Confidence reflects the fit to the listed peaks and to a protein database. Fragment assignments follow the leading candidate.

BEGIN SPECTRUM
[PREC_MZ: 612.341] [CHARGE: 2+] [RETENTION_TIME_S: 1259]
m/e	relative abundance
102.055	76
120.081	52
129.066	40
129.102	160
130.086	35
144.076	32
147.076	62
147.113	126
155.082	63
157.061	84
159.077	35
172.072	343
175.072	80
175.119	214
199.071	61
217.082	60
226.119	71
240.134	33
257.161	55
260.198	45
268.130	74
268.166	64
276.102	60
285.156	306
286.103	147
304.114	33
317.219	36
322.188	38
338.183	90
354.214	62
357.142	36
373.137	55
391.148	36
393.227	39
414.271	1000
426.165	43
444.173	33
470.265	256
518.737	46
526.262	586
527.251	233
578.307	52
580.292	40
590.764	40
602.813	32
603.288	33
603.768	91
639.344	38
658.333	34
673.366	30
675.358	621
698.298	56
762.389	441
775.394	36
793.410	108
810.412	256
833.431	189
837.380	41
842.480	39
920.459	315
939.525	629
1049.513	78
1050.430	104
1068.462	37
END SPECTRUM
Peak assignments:
147.113 → y1
260.198 → y2
317.219 → y3
414.271 → y4
393.227 → y8 2+
842.480 → y9
939.525 → y10
470.265 → y10 2+
172.072 → b2
285.156 → b3
810.412 → b9
129.102 → y1-H2O
130.086 → y1-NH3
268.130 → b3-NH3
144.076 → a2
257.161 → a3
226.119 → int(PGA)
268.166 → int(GLP)
354.214 → int(PGAK)
526.262 → int(PGAKGD)
ID: NGLPGAKGDPGIK - very strong
Modified residues: none
Monoisotopic mass: 1222.6670 Da
Explained intensity: 51%
Measured neutral mass: 1222.667 Da
Order not shown by the fragments: N1-G2, A6-D9

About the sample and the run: Recorded for this sample: run type: standard. Spectra were acquired by HCD fragmentation. The peptides are synthetic standards.